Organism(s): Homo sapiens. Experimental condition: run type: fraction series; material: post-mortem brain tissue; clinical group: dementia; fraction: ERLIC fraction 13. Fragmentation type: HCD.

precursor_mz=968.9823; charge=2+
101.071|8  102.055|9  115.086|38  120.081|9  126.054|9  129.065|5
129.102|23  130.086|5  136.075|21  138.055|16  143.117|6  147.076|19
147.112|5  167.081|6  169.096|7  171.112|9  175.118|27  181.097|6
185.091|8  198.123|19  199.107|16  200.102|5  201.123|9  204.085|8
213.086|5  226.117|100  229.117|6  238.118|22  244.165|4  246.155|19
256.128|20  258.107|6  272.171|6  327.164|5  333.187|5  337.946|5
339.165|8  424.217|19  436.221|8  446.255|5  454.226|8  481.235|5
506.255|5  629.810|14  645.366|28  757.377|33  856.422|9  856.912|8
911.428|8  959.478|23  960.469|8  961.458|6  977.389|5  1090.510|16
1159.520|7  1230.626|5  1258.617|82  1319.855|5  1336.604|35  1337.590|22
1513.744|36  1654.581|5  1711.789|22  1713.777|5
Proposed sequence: PQPTPSAPAMGAADQLASAR
Probability: 90%
PTMs: none
Theoretical neutral mass: 1935.9473 Da
Residues whose order the peaks leave open: P1-Q2, P3-T4, P5-A7, P8-M10, G11-D14, Q15-A17
Fragment assignments: 226.117 is b2 | 1258.617 is y13 | 1513.744 is y16 | 757.377 is y16²⁺ | 645.366 is y6 | 175.118 is y1 | 959.478 is y10 | 238.118 is PSA-H2O internal | 256.128 is PSA internal | 424.217 is b4 | 198.123 is a2 | 246.155 is y2 | 199.107 is PT internal | 629.810 is y13²⁺ | 171.112 is PT-CO internal | 856.422 is y18²⁺ | 101.071 is imm(Q) | 454.226 is PTPSA internal | 960.469 is precursor-NH3²⁺ | 185.091 is PS internal | 169.096 is AP internal | 167.081 is PS-H2O internal | 258.107 is AAD internal | 181.097 is PT-H2O internal | 200.102 is GAA internal | 333.187 is y3 | 327.164 is QPT internal | 129.065 is GA internal